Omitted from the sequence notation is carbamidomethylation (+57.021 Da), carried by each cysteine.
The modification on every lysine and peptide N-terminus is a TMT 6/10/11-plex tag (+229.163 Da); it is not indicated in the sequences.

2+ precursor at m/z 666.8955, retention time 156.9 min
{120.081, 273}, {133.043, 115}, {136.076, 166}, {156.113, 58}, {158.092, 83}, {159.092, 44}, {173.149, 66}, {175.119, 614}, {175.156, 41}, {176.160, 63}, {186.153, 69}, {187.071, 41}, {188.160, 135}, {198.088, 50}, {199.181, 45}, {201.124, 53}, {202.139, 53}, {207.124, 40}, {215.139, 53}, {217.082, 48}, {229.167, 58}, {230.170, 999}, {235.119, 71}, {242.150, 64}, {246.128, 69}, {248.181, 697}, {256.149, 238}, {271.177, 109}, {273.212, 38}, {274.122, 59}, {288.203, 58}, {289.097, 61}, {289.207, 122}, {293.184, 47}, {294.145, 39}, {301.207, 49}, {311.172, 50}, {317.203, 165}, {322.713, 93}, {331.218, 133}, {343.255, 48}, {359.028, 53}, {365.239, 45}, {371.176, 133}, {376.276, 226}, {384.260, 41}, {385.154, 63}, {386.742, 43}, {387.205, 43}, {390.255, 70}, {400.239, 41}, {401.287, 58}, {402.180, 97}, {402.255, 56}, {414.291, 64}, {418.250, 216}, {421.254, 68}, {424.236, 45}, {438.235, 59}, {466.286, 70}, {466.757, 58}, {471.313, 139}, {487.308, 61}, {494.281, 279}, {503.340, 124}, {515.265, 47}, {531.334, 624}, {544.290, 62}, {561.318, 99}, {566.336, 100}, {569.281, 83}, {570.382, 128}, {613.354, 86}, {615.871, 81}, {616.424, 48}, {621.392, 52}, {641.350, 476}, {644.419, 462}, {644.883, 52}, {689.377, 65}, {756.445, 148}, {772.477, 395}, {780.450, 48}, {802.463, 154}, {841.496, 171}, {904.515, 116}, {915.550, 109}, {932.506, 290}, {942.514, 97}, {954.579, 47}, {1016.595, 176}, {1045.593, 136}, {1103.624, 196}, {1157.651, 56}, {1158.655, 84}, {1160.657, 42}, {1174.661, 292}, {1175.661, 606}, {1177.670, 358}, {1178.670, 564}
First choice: STLIQCLIR, 0.99
Molecular formula: C55[13C]4H106N15[15N]O16S
Calculated mass: 1331.7798 Da
Share of listed intensity explained: 41%
From protein: Ribosome biogenesis protein BMS1 homolog (BMS1, Q14692)
Protein positions: 96-104
Taxon: Homo sapiens
Neutral mass: 1331.776 Da
Residues whose order the peaks leave open: none
Assigned peaks:
175.119: y1 +R
288.203: y2 +I
401.287: y3 +L
561.318: y4 +C
689.377: y5 +Q
802.463: y6 +I
915.550: y7 +L
1016.595: y8 +T
317.203: b1 +S
418.250: b2 +T
531.334: b3 +L
644.419: b4 +I
772.477: b5 +Q
932.506: b6 +C
1045.593: b7 +L
158.092: y1-NH3
271.177: y2-NH3
384.260: y3-NH3
544.290: y4-NH3
400.239: b2-H2O
289.207: a1
390.255: a2
503.340: a3
616.424: a4
904.515: a6
387.205: int. CLI
402.180: int. IQC
515.265: int. LIQC
133.043: imm. C(cam)
230.170: cleaved tag

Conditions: The sample originates from Homo sapiens. Experimental condition: material: lung tissue; clinical group: never-smoker lung adenocarcinoma without EGFR or ALK alteration; extract: tryptic peptides, high-pH reversed-phase fraction, global proteome; fraction: 23. The digestion used trypsin. These are HCD spectra acquired on Q Exactive.